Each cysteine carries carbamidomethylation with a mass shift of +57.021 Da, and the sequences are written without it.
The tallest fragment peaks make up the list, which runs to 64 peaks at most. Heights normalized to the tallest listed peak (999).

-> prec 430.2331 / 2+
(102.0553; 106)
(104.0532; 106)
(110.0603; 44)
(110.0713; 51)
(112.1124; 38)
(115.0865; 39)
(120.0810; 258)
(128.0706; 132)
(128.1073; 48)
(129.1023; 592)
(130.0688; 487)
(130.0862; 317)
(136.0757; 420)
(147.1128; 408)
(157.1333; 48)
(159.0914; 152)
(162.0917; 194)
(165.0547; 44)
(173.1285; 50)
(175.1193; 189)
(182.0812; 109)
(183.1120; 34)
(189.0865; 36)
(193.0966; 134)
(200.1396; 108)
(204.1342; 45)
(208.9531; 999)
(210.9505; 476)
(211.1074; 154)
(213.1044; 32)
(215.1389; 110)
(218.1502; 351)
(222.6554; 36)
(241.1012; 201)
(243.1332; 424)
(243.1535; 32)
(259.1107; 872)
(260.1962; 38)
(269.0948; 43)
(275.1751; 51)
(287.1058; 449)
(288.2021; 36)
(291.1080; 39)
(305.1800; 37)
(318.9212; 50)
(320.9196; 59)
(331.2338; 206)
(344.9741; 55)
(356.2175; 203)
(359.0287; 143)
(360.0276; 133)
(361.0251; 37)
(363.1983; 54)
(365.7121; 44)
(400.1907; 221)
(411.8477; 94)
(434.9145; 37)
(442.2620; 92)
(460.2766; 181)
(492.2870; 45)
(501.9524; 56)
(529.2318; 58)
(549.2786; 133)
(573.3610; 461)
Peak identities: {"147.1128": "y1", "218.1502": "y2", "331.2338": "y3", "460.2766": "y4", "573.3610": "y5", "287.1058": "b2", "400.1907": "b3", "529.2318": "b4", "129.1023": "y1-18", "130.0862": "y1-17", "200.1396": "y2-18", "442.2620": "y4-18", "269.0948": "b2-18", "128.0706": "a1", "259.1107": "a2", "356.2175": "int(LEL)", "102.0553": "immonium E", "104.0532": "immonium M"}
Suggested sequence: [+26.0157]-EMLELAK, 0.85
Calculated monoisotopic mass: 858.4521 Da; Mass error: -0.5 ppm; Share of listed intensity explained: 45%; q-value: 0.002; Organism: Homo sapiens; Precursor neutral mass: 858.452 Da

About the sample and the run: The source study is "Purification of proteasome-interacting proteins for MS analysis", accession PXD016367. Sample organism: Homo sapiens. The study screens for proteins that interact with the proteasome in human HCT116 cells. Cells with an endogenous PSMD6-EGFP-3xFLAG knock-in and untagged wild-type cells were formaldehyde cross-linked, and proteasome complexes were affinity-purified with anti-FLAG beads for LC-MS/MS, with wild type as the background control. Recorded for this sample: strain: HCT116; material: cells; genotype: PSMD6-EGFP-3xFLAG knock-in (homozygous); treatment: formaldehyde cross-linking 0.2%; extract: anti-FLAG pull-down, FLAG peptide elution. Digestion of the proteins employed trypsin. MS/MS on Q Exactive, fragmentation by HCD.